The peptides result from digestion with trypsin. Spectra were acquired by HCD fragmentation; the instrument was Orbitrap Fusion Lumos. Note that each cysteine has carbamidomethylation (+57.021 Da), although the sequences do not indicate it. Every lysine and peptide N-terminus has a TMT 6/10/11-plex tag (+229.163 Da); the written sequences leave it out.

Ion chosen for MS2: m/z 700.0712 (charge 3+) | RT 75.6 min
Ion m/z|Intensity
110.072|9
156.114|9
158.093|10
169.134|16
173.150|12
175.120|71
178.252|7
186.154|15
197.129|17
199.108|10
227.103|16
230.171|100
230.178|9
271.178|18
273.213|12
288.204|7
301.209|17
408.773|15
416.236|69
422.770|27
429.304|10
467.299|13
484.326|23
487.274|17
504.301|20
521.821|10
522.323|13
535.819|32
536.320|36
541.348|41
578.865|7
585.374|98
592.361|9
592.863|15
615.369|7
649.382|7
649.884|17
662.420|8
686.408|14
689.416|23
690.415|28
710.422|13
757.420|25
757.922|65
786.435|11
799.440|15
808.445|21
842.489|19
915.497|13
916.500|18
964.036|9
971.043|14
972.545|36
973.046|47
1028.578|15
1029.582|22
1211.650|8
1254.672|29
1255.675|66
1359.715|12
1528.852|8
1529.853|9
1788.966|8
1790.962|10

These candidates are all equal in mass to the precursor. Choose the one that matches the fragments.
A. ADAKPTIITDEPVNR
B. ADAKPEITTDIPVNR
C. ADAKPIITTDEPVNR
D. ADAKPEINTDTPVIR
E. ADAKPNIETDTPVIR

Option: D; peptide: ADAKPEINTDTPVIR.

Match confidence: 0.99
Labelled peaks: y1-17 158.093 | y1 175.120 | whole tag 230.171 | y2-17 271.178 | a1 273.213 | y2 288.204 | b1 301.209 | b2 416.236 | b4^2 422.770 | y4-17 467.299 | y4 484.326 | b3 487.274 | b6^2 535.819 | b6^2 iso1 536.320 | y5 585.374 | b7^2 592.361 | b8^2 649.382 | b10^2 757.420 | y8 915.497 | y9 1028.578 | y11 1254.672